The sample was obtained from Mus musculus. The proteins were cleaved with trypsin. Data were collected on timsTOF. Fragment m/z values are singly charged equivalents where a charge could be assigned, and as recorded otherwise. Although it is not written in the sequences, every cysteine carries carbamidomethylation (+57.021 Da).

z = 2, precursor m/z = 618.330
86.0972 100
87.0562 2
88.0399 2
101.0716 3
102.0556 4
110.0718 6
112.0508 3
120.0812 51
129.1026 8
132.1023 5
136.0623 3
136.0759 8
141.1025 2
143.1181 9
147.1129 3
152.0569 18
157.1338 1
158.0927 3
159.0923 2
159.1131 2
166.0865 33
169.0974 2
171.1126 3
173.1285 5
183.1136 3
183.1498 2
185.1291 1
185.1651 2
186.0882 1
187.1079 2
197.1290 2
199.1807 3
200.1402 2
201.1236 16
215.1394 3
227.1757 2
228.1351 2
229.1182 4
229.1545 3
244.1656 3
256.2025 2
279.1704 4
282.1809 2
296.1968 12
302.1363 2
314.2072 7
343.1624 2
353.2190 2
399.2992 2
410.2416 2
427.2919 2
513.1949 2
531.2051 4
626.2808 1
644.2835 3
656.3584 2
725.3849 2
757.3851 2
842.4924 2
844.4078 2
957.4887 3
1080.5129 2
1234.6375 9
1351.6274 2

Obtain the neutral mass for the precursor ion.
1234.645 Da, calculated as (m/z − 1.00728) × 2.

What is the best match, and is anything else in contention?
LSLLGGDSVDIF 0.99

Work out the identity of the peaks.
86.10,imm. L/I
88.04,imm. D
120.08,imm. F
143.12,internal LG-CO
159.11,internal SV-CO
166.09,y1
169.10,internal SV-H2O
171.11,internal LG
173.13,a2
183.11,b2-H2O
187.11,internal SV
199.18,internal LL-CO
201.12,b2
227.18,internal LL
228.14,internal LGG
229.12,internal DI
279.17,y2
296.20,b3-H2O
302.14,internal DSV
314.21,b3
343.16,internal LGGD
399.30,a4
427.29,b4
656.36,b7
725.38,b8-H2O
957.49,b10